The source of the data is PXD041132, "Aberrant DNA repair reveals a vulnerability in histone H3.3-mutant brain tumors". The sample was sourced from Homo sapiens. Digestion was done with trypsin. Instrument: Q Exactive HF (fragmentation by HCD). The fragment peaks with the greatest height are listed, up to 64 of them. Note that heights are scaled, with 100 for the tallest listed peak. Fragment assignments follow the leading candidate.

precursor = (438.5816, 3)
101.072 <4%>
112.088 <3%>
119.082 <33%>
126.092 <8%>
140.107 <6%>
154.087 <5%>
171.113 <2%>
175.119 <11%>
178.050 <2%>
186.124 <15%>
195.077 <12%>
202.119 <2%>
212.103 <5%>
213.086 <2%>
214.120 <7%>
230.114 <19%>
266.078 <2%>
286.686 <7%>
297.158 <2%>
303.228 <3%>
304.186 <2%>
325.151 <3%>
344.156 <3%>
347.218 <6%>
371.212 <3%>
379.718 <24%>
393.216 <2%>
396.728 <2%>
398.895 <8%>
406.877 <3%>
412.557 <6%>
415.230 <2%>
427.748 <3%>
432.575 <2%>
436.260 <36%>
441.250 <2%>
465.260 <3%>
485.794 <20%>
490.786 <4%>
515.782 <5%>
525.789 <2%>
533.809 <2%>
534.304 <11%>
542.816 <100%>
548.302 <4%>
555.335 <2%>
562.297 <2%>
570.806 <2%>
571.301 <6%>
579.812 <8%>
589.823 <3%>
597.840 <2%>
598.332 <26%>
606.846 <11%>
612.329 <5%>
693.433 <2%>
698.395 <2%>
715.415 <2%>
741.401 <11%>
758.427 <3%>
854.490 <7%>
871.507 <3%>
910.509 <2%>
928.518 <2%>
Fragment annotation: 175.119 y(1) +R; 286.686 y(4)^2+ +K[+56.0262]GR; 758.427 y(6) +GE; 379.718 y(6)^2+; 871.507 y(7) +L; 436.260 y(7)^2+; 485.794 y(8)^2+ +V; 542.816 y(9)^2+ +N; 606.846 y(10)^2+ +Q; 230.114 b(2) +TQ; 344.156 b(3) +N; 371.212 y(3)-17; 555.335 y(4)-17; 741.401 y(6)-17; 854.490 y(7)-17; 427.748 y(7)-17^2+; 533.809 y(9)-18^2+; 534.304 y(9)-17^2+; 597.840 y(10)-18^2+; 598.332 y(10)-17^2+; 212.103 b(2)-18; 213.086 b(2)-17; 202.119 a(2); 432.575 parent-18^3+; 171.113 int LG; 186.124 int NV-28; 214.120 int NV; 101.072 immonium Q; 112.088 immonium R-17
Proposed peptide: TQNVLGEK[+56.0262]GRR
Assignment confidence: 90%
Calculated monoisotopic mass: 1312.7211 Da | Bond coverage: 7 of 10 | Protein: Small ribosomal subunit protein uS3 (RPS3, P23396) | Species: Homo sapiens